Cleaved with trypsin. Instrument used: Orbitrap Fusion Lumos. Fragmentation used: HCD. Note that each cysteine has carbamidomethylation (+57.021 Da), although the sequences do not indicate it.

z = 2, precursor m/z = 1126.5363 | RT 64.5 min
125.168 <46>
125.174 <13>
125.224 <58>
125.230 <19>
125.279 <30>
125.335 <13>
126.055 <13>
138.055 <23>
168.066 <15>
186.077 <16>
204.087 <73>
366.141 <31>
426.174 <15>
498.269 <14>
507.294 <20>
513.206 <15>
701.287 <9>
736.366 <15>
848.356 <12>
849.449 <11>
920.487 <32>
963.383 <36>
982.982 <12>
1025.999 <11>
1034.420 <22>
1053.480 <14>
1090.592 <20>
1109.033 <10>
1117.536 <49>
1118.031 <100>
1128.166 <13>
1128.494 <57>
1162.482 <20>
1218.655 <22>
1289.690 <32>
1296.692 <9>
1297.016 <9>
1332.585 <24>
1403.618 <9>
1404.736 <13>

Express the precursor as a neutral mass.
With 1.00728 as the proton mass, (m/z − 1.00728) × 2 = 2251.058 Da.

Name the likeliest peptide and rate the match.
SNSHSSTFDAGAGIALNDNFVK
Confidence in the match: 99%
Competing matches: nothing close

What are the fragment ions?
1118.03 [p-NH3^2] | 1117.54 [p-H2O^2] | 963.38 [b9] | 920.49 [y8] | 1289.69 [y13] | 1332.59 [b14] | 1034.42 [b10] | 1218.66 [y12] | 1162.48 [b12] | 507.29 [y4] | 1090.59 [y10] | 426.17 [b4] | 513.21 [b5] | 736.37 [y6] | 1053.48 [b21^2] | 848.36 [b8] | 849.45 [y7] | 1026.00 [y20^2] | 701.29 [b7] | 1403.62 [b15]

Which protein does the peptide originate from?
Glyceraldehyde-3-phosphate dehydrogenase (Gapdh, P16858, Mus musculus), residues 286 to 307; it is shared, with other genes numbering 3.

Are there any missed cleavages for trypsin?
None were missed.